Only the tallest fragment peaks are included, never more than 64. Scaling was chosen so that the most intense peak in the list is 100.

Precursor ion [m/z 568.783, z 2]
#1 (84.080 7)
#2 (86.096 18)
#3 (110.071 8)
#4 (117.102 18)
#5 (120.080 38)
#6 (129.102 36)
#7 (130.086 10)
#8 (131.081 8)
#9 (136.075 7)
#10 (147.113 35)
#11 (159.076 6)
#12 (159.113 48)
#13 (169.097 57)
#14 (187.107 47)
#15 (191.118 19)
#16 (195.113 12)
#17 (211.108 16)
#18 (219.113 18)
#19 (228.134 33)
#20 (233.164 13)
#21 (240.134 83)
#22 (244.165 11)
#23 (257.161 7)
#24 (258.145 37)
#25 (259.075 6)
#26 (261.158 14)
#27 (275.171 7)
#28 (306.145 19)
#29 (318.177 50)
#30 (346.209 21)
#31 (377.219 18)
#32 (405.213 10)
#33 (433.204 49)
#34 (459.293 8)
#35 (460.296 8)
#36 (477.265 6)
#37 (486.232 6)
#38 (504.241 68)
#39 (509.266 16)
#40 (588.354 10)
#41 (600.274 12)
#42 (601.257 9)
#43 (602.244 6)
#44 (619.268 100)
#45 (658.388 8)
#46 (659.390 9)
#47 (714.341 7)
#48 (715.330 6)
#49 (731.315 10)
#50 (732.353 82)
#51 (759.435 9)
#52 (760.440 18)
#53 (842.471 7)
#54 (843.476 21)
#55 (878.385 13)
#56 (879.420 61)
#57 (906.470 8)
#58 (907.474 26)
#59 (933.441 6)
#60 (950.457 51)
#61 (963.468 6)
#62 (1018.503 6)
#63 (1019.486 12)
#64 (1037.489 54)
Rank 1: VSAFIDAN(deam)GNK
Posterior probability: 0.99
Modifications: deamidation on N8
Calculated monoisotopic mass: 1135.5510 Da
Intensity explained: 74%
Bonds covered: 10 of 10
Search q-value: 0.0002
Annotated peaks:
#1 (84.080 7) (immonium K-NH3)
#2 (86.096 18) (immonium L/I)
#3 (110.071 8) (none)
#4 (117.102 18) (none)
#5 (120.080 38) (immonium F)
#6 (129.102 36) (y1-H2O)
#7 (130.086 10) (y1-NH3)
#8 (131.081 8) (internal SA-CO)
#9 (136.075 7) (none)
#10 (147.113 35) (y1)
#11 (159.076 6) (internal SA)
#12 (159.113 48) (a2)
#13 (169.097 57) (b2-H2O)
#14 (187.107 47) (b2)
#15 (191.118 19) (internal AF-CO)
#16 (195.113 12) (none)
#17 (211.108 16) (none)
#18 (219.113 18) (internal AF)
#19 (228.134 33) (none)
#20 (233.164 13) (none)
#21 (240.134 83) (b3-H2O)
#22 (244.165 11) (none)
#23 (257.161 7) (none)
#24 (258.145 37) (b3)
#25 (259.075 6) (none)
#26 (261.158 14) (y2)
#27 (275.171 7) (none)
#28 (306.145 19) (internal SAF)
#29 (318.177 50) (y3)
#30 (346.209 21) (none)
#31 (377.219 18) (a4)
#32 (405.213 10) (b4)
#33 (433.204 49) (y4)
#34 (459.293 8) (none)
#35 (460.296 8) (none)
#36 (477.265 6) (none)
#37 (486.232 6) (none)
#38 (504.241 68) (y5)
#39 (509.266 16) (none)
#40 (588.354 10) (none)
#41 (600.274 12) (none)
#42 (601.257 9) (y6-H2O)
#43 (602.244 6) (y6-NH3)
#44 (619.268 100) (y6)
#45 (658.388 8) (none)
#46 (659.390 9) (none)
#47 (714.341 7) (y7-H2O)
#48 (715.330 6) (y7-NH3)
#49 (731.315 10) (none)
#50 (732.353 82) (y7)
#51 (759.435 9) (none)
#52 (760.440 18) (none)
#53 (842.471 7) (none)
#54 (843.476 21) (none)
#55 (878.385 13) (none)
#56 (879.420 61) (y8)
#57 (906.470 8) (none)
#58 (907.474 26) (none)
#59 (933.441 6) (none)
#60 (950.457 51) (y9)
#61 (963.468 6) (none)
#62 (1018.503 6) (none)
#63 (1019.486 12) (y10-H2O)
#64 (1037.489 54) (y10)

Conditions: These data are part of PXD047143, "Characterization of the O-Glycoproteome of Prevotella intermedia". organism=Prevotella intermedia ATCC 25611 = DSM 20706. Sample conditions: strain: ATCC 25611. Proteins were digested with trypsin. The experiment used Orbitrap Fusion Lumos as its mass spectrometer.